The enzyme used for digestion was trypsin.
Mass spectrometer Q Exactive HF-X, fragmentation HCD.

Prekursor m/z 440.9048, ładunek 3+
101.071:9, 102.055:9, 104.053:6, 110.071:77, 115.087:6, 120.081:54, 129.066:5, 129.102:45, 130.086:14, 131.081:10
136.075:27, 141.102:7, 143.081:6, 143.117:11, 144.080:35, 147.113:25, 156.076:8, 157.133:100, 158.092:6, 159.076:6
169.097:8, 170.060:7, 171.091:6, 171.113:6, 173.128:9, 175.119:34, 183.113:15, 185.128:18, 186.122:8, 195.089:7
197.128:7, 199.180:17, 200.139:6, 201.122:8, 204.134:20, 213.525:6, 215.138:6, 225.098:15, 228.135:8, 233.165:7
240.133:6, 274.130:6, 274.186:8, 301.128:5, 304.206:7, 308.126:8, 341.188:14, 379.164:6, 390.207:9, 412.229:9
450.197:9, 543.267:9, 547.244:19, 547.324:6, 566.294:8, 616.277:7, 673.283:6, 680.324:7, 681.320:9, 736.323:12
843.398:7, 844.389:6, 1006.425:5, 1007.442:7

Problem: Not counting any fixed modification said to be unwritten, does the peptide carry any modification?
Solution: Yes. The peptide carries the following: carboxymethylation on C11.

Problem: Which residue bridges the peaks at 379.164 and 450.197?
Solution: Spacing 71.033 -> alanine (A), residue mass 71.037.

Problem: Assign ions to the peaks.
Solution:
147.11 → y1
308.13 → y2
379.16 → y3
450.20 → y4
547.24 → y5
274.13 → y5 2+
200.14 → b2
547.32 → b5
129.10 → y1-H2O
130.09 → y1-NH3
183.11 → b2-NH3
120.08 → imm(F)

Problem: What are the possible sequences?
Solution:
1. KATVFLNPAAC(+58.01)K 99%

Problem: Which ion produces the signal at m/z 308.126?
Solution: m/z 308.126 corresponds to y2, i.e. the last 2 residues (CK), charge 1+.

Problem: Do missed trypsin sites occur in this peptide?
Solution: Missed cleavage count: 1; located after K1.